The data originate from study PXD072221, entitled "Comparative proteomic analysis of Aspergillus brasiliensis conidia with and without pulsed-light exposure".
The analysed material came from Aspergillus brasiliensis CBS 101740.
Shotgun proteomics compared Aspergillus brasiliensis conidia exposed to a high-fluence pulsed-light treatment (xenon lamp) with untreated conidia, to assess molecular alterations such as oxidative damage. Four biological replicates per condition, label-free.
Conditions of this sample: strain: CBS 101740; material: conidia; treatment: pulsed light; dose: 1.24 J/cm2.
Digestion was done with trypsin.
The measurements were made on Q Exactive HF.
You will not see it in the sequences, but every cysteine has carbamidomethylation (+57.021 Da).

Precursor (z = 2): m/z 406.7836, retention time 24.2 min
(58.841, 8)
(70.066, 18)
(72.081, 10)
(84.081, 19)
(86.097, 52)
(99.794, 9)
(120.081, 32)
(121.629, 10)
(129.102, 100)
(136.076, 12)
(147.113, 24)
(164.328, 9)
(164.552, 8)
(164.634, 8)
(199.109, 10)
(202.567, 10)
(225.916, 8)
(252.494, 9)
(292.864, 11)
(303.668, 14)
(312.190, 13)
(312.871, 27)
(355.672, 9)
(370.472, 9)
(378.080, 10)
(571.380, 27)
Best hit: KITPILK
How sure: high, 85%
Competing matches: something unlisted - very low, 15%
PTMs: none
Chemical formula: C39H73N9O9
Error: -0.6 ppm
Backbone bonds with an ion: 2 of 6
Protein: Eukaryotic translation initiation factor 3 subunit A (TIF32, A0A1L9UTE8)
Protein positions: 430-436
Interpreted peaks: 70.066 imm(P) | 84.081 imm(K-NH3) | 86.097 imm(L/I) | 129.102 y1-H2O | 147.113 y1 | 312.190 int(ITP) | 571.380 y5